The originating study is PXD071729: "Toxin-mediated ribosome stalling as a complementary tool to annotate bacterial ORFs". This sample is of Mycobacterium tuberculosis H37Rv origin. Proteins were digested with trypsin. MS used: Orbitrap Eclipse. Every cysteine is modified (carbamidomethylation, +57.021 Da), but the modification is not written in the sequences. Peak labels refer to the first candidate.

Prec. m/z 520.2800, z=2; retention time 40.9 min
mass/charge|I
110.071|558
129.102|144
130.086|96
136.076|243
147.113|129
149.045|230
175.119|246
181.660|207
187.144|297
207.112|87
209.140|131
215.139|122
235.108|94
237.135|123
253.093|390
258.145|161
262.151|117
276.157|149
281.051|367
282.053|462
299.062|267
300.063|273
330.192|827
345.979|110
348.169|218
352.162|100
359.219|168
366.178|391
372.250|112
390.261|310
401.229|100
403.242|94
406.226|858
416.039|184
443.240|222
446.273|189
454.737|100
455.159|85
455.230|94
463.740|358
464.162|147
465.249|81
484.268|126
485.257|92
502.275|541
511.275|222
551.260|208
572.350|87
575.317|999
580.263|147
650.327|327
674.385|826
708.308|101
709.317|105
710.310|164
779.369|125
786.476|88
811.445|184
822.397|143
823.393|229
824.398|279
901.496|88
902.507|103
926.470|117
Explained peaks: 110.071 [imm H], 175.119 [y1], 348.169 [b3-H2O], 352.162 [internal-DHV], 366.178 [b3], 406.226 [y7++], 446.273 [y4], 454.737 [y8-H2O++], 455.230 [y8-NH3++], 463.740 [y8++], 465.249 [b4], 511.275 [precursor-H2O++], 575.317 [y5], 674.385 [y6], 811.445 [y7], 926.470 [y8]
What it could be:
  IDHVELSAR, confident
Elemental formula: C44H74N14O15; Mass error: -0.3 ppm; Share of listed intensity explained: 37%; Protein: ESX-1 secretion-associated protein EspD (espD, P9WJD5); Protein positions: 84-92; Protein's organism: Mycobacterium tuberculosis; Neutral mass: 1038.545 Da; Order taken from the database: L6-A8